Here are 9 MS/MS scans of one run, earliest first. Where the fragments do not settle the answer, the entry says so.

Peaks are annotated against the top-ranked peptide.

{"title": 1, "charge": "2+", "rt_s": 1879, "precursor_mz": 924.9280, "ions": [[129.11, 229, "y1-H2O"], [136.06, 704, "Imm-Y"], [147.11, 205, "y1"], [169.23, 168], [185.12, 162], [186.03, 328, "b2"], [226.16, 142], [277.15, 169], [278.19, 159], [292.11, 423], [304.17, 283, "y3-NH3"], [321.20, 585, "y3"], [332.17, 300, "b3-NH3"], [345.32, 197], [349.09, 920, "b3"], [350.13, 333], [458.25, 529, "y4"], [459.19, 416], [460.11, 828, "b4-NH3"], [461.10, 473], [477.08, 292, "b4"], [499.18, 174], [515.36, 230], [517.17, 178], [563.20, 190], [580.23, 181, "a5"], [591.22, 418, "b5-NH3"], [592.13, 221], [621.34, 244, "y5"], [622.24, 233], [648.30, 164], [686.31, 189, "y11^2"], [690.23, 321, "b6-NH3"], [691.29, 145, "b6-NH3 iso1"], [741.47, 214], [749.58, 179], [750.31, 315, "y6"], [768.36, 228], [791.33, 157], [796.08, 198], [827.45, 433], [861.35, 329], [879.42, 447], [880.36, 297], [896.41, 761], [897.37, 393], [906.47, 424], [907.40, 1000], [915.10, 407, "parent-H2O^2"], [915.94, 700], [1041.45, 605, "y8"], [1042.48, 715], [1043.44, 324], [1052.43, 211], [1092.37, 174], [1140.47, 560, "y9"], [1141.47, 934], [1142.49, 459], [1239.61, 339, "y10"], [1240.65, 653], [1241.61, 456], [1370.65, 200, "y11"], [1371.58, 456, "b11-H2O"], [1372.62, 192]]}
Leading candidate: QGYQMVVYQEYHSSK isolated at M+2
Confidence: high, 95%
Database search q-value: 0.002 | Source protein: Vitellogenin-A2 (P18709) | Position in protein: 1352-1366 | Precursor neutral mass: 1847.841 Da (M+2 peak) | Order not fixed by the main ion series: Q1-G2, Y8-Q9

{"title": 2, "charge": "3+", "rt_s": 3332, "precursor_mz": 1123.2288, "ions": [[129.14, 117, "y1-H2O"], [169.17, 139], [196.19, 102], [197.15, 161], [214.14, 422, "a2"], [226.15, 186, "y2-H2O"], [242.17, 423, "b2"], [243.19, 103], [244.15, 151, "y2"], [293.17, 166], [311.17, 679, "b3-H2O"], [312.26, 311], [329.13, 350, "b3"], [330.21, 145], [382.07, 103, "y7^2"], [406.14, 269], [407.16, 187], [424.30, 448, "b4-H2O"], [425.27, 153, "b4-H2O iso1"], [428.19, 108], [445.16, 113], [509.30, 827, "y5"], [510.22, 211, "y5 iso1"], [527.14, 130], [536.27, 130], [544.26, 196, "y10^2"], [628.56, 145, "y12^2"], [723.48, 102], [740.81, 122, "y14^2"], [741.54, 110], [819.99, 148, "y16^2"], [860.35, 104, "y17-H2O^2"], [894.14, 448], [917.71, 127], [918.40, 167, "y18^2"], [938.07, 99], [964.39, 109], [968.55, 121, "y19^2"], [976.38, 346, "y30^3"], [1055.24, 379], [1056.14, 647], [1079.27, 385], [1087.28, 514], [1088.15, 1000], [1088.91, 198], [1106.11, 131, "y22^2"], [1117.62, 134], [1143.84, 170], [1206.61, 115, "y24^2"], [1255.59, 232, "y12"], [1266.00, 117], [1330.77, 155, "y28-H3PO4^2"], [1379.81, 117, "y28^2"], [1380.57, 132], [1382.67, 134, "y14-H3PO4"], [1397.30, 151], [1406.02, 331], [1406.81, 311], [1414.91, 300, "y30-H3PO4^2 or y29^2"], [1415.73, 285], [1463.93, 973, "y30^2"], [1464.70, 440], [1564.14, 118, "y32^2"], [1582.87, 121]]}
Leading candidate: QISIPASTSANSSTSTPVSAPQPAPVKSS(ph)PPAPK
Confidence: moderate, 70%
Runners-up: QISIPASTSANSSTSTPVSAPQPAPVKS(ph)SPPAPK, very low, 15%
These differ only in where the modification sits.
Source protein: tRNA-binding domain-containing protein (XELAEV_18005697mg, A0A974DXS0) | Position in protein: 86-119 | Precursor neutral mass: 3366.665 Da

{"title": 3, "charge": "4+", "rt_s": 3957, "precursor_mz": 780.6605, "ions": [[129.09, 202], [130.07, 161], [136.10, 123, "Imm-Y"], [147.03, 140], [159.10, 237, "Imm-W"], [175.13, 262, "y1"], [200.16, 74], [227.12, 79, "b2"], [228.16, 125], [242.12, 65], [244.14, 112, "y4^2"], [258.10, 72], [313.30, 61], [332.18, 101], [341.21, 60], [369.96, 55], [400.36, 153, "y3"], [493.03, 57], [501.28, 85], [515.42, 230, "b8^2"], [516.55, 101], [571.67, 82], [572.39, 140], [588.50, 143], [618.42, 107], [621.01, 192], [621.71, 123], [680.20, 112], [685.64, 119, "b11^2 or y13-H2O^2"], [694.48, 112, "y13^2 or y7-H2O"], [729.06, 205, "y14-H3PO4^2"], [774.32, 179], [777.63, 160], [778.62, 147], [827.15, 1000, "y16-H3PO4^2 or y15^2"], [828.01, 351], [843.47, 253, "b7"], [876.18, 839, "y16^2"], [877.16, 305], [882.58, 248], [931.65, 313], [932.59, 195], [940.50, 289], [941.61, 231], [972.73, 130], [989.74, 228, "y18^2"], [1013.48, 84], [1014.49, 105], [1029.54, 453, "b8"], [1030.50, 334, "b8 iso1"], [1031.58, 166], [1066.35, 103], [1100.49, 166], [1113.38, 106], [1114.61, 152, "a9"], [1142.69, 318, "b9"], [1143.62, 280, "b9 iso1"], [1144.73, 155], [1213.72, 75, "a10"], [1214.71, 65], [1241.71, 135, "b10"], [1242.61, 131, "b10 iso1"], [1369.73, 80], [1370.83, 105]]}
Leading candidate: LIRPEYAWIVQPVS(ph)GAVYERPGASPKR
Confidence: low, 50%
Runners-up: LIRPEYAWIVQPVSGAVYERPGAS(ph)PKR, very low, 35%
These differ only in where the modification sits.
Source protein: Nuclear pore complex protein Nup160 (XELAEV_18021930mg, A0A974HN51) | Position in protein: 1129-1155 | Precursor neutral mass: 3118.613 Da

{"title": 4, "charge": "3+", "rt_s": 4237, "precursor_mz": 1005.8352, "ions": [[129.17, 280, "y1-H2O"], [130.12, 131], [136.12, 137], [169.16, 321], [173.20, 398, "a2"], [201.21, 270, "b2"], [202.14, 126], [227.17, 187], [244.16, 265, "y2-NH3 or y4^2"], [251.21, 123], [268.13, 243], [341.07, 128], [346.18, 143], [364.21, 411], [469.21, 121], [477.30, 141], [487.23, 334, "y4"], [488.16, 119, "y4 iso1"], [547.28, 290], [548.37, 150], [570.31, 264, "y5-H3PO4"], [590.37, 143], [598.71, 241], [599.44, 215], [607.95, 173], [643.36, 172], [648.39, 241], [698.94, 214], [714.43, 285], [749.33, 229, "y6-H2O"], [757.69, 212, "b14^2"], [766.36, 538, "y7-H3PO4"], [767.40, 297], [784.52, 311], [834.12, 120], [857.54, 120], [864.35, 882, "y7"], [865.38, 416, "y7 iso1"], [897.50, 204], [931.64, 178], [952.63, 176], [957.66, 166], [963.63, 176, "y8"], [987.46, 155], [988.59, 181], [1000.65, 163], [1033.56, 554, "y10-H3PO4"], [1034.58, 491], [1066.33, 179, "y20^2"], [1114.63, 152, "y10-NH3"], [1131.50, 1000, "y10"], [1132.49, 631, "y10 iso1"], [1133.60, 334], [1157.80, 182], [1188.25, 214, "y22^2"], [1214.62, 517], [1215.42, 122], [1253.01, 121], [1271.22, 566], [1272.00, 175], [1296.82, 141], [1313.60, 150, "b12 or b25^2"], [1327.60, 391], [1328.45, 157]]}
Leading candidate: TVPEITKDNVSETVNSAVPAVPVT(ph)PENK
Confidence: high, 90%
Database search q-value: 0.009 | Precursor neutral mass: 3014.484 Da | Order not fixed by the main ion series: T1-V2, P3-T6, K7-D8, N9-V14, N15-V18, P19-A20, P22-T24, P25-K28

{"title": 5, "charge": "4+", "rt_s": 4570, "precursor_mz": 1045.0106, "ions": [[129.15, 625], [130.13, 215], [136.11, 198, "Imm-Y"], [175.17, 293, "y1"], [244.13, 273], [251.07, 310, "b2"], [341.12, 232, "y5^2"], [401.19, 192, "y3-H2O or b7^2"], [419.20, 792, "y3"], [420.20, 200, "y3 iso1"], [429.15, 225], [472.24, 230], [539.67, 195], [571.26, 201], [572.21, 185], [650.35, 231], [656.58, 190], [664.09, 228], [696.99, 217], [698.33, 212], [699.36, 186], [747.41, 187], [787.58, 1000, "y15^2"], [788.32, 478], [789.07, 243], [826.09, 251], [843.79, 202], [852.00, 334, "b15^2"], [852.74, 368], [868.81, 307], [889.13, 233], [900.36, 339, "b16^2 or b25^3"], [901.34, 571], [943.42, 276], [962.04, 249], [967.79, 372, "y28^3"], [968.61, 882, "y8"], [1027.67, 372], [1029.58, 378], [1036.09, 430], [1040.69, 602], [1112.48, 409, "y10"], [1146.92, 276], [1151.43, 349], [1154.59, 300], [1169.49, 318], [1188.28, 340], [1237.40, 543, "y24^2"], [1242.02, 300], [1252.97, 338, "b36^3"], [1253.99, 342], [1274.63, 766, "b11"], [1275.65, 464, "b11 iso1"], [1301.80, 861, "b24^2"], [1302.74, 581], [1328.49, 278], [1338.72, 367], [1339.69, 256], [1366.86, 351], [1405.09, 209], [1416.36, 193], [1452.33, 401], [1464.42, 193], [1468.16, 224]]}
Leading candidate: HLPSRLPAWTDPHGHPPYGAADLDPLGGHSGGMVFDPFR isolated at M+2
Confidence: high, 90%
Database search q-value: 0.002 | Precursor neutral mass: 4176.013 Da (M+2 peak) | Order not fixed by the main ion series: H1-L2, P3-D11, P12-H15, P16-D24, P25-H29, S30-G31, G32-V34, F35-D36, P37-F38

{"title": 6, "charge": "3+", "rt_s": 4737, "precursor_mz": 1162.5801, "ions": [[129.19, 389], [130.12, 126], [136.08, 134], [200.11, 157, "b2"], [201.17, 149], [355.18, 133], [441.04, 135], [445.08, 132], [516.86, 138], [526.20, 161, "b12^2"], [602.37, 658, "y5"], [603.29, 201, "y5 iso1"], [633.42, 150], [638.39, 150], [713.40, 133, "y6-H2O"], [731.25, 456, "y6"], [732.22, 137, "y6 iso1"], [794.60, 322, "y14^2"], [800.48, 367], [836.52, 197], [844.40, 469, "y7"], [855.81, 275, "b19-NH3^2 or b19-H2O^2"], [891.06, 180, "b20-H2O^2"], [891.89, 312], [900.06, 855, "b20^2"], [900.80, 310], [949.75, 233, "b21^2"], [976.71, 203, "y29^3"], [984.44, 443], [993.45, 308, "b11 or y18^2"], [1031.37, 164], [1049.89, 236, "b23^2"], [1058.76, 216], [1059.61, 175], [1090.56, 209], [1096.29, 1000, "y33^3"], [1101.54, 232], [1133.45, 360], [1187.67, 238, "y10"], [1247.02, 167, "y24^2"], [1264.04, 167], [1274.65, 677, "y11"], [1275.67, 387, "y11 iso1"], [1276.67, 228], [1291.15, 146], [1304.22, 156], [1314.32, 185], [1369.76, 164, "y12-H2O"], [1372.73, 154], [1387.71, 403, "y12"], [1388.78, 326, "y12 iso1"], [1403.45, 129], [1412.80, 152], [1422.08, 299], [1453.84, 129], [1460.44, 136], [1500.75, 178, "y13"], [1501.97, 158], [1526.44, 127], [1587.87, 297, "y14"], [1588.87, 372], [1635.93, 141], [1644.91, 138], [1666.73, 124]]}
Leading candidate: KAPGFGGFGSSGGSSMSNNAVSLISETIIEPEKTK isolated at M+1
Confidence: moderate, 75%
Runners-up: KAPGFGGFGSSGGSSMSN(deam)NAVSLISETIIEPEKTK, very low, 10%; KAPGFGGFGSSGGSSMSNN(deam)AVSLISETIIEPEKTK, very low, 5%
Deamidation and a 13C precursor both add about 1 Da.
Precursor neutral mass: 3484.718 Da (M+1 peak)

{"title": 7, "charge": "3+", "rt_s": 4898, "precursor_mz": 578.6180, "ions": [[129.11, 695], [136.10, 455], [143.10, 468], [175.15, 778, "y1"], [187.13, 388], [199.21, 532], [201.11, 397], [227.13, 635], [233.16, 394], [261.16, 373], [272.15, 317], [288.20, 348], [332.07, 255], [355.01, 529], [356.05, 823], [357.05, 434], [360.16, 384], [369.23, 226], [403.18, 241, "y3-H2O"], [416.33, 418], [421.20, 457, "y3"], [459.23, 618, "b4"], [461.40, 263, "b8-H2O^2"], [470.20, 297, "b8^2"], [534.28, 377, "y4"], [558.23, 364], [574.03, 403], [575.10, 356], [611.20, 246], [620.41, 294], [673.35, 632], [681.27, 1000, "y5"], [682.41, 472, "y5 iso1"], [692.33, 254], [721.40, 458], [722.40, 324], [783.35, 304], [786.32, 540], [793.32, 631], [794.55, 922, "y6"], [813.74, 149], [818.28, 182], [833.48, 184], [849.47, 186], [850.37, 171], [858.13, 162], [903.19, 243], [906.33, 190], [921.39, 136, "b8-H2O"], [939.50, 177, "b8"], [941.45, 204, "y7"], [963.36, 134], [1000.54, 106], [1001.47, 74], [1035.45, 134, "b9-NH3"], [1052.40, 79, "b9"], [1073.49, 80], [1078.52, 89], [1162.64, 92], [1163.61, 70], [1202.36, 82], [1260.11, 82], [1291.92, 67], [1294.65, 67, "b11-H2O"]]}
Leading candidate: EKSNFGEFIFLMDR isolated at M+1
Confidence: very high, 99%
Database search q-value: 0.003 | Source protein: MGC83495 protein (vwa5a.2.L, Q6IND5) | Position in protein: 274-287 | Precursor neutral mass: 1732.832 Da (M+1 peak) | Order not fixed by the main ion series: E1-N4, F5-E7, M12-D13

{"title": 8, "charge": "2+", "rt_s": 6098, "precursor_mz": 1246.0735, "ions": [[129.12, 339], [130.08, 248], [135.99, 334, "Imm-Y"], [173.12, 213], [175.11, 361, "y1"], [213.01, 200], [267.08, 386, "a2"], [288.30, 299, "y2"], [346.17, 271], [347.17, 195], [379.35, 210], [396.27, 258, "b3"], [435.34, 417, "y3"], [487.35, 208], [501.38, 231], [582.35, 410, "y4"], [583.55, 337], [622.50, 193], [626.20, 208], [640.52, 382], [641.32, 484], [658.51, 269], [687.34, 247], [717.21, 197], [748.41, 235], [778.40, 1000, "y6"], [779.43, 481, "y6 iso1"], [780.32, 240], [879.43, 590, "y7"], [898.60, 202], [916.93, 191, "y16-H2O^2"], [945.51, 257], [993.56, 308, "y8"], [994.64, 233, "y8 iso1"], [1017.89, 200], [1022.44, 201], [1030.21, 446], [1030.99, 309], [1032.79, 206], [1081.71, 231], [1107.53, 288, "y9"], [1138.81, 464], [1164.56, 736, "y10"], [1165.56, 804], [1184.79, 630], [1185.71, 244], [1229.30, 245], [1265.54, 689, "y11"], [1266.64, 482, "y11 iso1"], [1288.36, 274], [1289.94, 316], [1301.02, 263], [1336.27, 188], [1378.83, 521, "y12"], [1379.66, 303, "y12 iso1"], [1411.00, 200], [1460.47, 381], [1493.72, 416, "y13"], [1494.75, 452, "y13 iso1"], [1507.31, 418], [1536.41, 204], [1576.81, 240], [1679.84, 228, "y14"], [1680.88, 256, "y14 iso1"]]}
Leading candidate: MYTEDGNWDLTGNNTPVFFIR isolated at M+1
Confidence: very high, 98%
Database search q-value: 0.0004 | Precursor neutral mass: 2490.132 Da (M+1 peak) | Order not fixed by the main ion series: M1-T3, E4-N7, P16-V17

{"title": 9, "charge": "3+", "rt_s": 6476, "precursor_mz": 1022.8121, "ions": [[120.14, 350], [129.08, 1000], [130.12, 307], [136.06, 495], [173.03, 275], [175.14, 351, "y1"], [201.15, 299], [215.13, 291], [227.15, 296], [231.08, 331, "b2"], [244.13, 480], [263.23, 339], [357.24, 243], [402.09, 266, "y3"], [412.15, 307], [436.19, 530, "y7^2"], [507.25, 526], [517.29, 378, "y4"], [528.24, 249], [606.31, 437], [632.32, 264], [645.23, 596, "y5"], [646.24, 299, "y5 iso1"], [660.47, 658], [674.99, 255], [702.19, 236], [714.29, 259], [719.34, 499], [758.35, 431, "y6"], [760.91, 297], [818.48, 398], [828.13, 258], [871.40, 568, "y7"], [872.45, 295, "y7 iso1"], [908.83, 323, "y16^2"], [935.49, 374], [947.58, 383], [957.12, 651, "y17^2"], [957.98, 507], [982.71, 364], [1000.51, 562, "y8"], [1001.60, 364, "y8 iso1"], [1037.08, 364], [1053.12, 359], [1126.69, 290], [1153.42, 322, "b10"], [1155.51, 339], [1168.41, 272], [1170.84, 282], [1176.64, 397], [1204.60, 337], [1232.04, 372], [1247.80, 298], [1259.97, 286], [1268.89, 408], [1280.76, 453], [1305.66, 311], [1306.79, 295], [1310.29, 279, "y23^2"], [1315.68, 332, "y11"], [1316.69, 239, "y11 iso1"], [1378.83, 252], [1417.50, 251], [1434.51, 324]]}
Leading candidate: VMSEMLTEMTPGQEDASDLELLQDLNR isolated at M+1
Confidence: high, 90%
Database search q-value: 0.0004 | Precursor neutral mass: 3065.414 Da (M+1 peak) | Order not fixed by the main ion series: V1-M2, S3-E4, M5-T10, G12-A16, S17-L19, L25-N26

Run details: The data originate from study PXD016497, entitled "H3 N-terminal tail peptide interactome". Origin (species): Xenopus laevis. Experimental condition: material: egg extract; extract: biotinylated H3.3 N-terminal tail peptide pull-down, streptavidin beads. The enzyme used for digestion was trypsin. The peptide ions were fragmented by HCD; the mass spectrometer was Orbitrap Fusion. Fragment tolerance: 0.5 m/z.